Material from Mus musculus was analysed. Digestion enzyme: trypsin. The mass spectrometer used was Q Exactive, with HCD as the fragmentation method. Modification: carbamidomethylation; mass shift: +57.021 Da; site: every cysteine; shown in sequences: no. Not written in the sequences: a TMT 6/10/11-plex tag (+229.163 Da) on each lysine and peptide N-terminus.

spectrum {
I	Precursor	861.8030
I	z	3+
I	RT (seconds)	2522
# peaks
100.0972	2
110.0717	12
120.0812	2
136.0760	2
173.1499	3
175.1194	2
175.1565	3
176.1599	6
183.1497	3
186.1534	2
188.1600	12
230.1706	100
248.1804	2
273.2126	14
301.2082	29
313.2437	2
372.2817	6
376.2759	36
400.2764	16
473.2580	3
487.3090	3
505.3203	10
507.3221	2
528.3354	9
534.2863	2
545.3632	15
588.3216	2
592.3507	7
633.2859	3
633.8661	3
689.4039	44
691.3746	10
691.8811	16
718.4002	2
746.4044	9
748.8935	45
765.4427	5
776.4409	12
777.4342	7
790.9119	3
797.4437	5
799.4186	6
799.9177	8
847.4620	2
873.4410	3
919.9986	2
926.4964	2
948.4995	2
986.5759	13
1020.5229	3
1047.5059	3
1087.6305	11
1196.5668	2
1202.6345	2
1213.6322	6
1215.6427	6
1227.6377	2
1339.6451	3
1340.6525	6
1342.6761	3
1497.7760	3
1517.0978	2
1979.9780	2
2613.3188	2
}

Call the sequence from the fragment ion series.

Precursor: m/z 861.8030; charge: 3+; neutral mass: 2582.387 Da.

y ions in order from the C-terminus, measured from water plus a proton (19.018):
y1 376.2759: +357.2581 = K(+229.16)
y2 505.3203: +129.0444 = E
y3 592.3507: +87.0304 = S
y4 689.4039: +97.0532 = P
y5 776.4409: +87.0370 = S
y7 986.5759: +210.1350 = a gap (could be L/I + P, in either order)
y8 1087.6305: +101.0546 = T
Mass difference, last y ion to MH+: 1495.76 = a stretch of undetermined residues

For the b series, read from the N-terminus and start from a proton (1.007):
b1 301.2082: +300.2009 = A with the terminal +229.16
b2 400.2764: +99.0682 = V
b3 528.3354: +128.0590 = Q
b? 746.4044: +218.0690 = a gap (could be A + M(+15.99), or M + S, in either order)

The complement of y 1087.6305 lies 750.37 from b 746.4044: a stretch of undetermined residues

These steps get as far as AVQ<gap 218.0690><gap 750.37>T<gap 210.1350>SPSEK, leaving the gaps open.

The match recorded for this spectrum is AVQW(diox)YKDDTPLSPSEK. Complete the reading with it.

W(diox) weighs 218.069, for the gap of 218.0690.
YK(tmt)DD weighs 750.375, for the gap of 750.37.
PL weighs 210.137, for the gap of 210.1350.
Peptide mass: 2582.384 Da (calculated).

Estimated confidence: highly likely
Assigned peaks: 376.2759 y1 +K, 505.3203 y2 +E, 592.3507 y3 +S, 689.4039 y4 +P, 776.4409 y5 +S, 986.5759 y7 +PL, 1087.6305 y8 +T, 301.2082 b1 +A, 400.2764 b2 +V, 528.3354 b3 +Q, 746.4044 b4 +W(diox), 633.8661 b6^2 +YK, 691.3746 b7^2 +D, 748.8935 b8^2 +D, 799.4186 b9^2 +T, 487.3090 y2-H2O, 790.9119 b9-NH3^2, 273.2126 a1, 372.2817 a2, 588.3216 int KDD, 136.0760 imm. Y, 230.1706 cleaved tag, 691.8811 b7^2 13C, 799.9177 b9^2 13C